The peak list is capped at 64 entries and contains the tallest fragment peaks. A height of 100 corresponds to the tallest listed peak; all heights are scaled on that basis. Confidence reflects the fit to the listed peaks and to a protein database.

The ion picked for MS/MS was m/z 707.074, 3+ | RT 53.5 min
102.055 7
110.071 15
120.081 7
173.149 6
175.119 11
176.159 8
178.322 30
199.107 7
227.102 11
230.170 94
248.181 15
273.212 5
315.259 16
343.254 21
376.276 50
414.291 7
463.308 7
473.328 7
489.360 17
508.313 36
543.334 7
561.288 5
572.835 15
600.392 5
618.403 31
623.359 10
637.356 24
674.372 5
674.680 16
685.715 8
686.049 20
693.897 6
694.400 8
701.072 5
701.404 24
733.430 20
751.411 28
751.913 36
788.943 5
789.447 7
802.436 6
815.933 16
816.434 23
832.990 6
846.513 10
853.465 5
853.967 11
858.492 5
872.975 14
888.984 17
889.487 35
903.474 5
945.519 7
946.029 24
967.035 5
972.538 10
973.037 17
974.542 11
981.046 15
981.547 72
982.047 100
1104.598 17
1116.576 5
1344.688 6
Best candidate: (+229.16)-IAEK(+229.16)DEEIDQ(+0.98)LK(+229.16)
Chance of being right: 0.99
PTMs: a TMT 6/10/11-plex tag on the N-terminus, a TMT 6/10/11-plex tag on K4, deamidation on Q10 and a TMT 6/10/11-plex tag on K12; Theoretical neutral mass: 2118.2029 Da; Explained intensity: 55%; Bonds covered: 10 of 11; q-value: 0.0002; Neutral mass: 2118.200 Da; Order not fixed by the main ion series: K4-D5
Matched peaks: immonium E (102.055), whole tag (230.170), a1 (315.259), b1 (343.254), y1 (376.276), b2 (414.291), y2 (489.360), b5²⁺ (508.313), b3 (543.334), b6²⁺ (572.835), y3-H2O (600.392), y3 (618.403), b7²⁺ (637.356), b8²⁺ (693.897), b8²⁺ iso1 (694.400), parent-H2O³⁺ (701.072), parent-NH3³⁺ (701.404), y4 (733.430), b9²⁺ (751.411), b9²⁺ iso1 (751.913), y9²⁺ (788.943), y9²⁺ iso1 (789.447), b10²⁺ (815.933), b10²⁺ iso1 (816.434), y5 (846.513), y10²⁺ (853.465), y10²⁺ iso1 (853.967), y11²⁺ (888.984), y11²⁺ iso1 (889.487), y7 (1104.598)

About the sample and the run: The sample was sourced from Mus musculus. Recorded for this sample: strain: C57BL/6J; material: quadriceps muscle; extract: TiO2 phosphopeptide enrichment (acetyl-lysine flow-through); sex: female; mixed groups: young, aged, aged + Corylin, pooled reference. For digestion, trypsin was used. Instrument = Orbitrap Fusion Lumos.